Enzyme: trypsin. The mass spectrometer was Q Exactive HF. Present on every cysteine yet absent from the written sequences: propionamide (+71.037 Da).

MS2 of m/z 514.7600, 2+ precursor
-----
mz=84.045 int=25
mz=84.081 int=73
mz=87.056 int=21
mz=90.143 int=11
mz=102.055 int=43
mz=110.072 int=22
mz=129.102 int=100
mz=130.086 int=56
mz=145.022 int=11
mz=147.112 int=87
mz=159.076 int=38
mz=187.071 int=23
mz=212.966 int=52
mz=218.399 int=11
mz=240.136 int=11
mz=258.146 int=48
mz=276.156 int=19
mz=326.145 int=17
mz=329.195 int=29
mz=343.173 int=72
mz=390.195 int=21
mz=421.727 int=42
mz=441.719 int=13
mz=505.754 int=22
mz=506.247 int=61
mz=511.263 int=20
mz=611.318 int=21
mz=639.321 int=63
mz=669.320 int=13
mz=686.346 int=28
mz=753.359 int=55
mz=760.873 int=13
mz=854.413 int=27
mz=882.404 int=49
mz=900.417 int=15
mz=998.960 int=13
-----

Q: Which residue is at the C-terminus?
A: K = lysine.

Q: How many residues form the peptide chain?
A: It contains 9 residues.

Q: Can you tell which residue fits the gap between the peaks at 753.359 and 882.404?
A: Peak-to-peak difference 129.045; matches glutamate (E), residue mass 129.043.

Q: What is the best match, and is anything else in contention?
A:
* GERPAQNEK, probability 99%

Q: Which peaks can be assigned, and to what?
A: imm. E-H2O 84.045 | imm. K-NH3 84.081 | imm. N 87.056 | imm. E 102.055 | y1-H2O 129.102 | y1-NH3 130.086 | y1 147.112 | a2 159.076 | b2 187.071 | y2-H2O 258.146 | y2 276.156 | b3-NH3 326.145 | b3 343.173 | y3 390.195 | y7^2 421.727 | p-H2O^2 505.754 | p-NH3^2 506.247 | b5 511.263 | b6 639.321 | y6-NH3 669.320 | y6 686.346 | b7 753.359 | a8 854.413 | b8 882.404

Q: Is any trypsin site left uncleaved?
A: The peptide contains none.

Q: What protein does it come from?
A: Heterogeneous nuclear ribonucleoprotein M (HNRNPM, A0A3Q1MJD5), residues 40 to 48.

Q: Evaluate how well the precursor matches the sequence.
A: Since the calculated m/z is 514.7596, the error works out to +0.8 ppm.